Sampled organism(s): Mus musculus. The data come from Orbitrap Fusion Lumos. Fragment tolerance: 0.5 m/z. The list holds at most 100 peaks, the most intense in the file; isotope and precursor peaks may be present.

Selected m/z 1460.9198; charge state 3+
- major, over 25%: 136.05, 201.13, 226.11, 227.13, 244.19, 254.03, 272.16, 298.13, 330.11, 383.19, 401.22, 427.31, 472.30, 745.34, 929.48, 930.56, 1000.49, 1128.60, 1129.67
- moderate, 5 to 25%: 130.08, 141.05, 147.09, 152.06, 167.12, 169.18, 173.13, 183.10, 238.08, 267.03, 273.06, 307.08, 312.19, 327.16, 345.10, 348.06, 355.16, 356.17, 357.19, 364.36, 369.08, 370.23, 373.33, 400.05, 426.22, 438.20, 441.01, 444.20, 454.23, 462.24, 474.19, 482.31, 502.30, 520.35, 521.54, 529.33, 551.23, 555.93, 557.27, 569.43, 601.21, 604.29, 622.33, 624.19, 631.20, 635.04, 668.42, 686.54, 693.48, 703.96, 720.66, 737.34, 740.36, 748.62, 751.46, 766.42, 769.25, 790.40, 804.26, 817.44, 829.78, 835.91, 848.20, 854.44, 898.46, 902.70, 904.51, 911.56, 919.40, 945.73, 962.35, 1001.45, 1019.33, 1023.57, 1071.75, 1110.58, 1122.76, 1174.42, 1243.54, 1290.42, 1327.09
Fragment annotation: no assignments
Ranking: no reliable match
Neutral mass: 4379.738 Da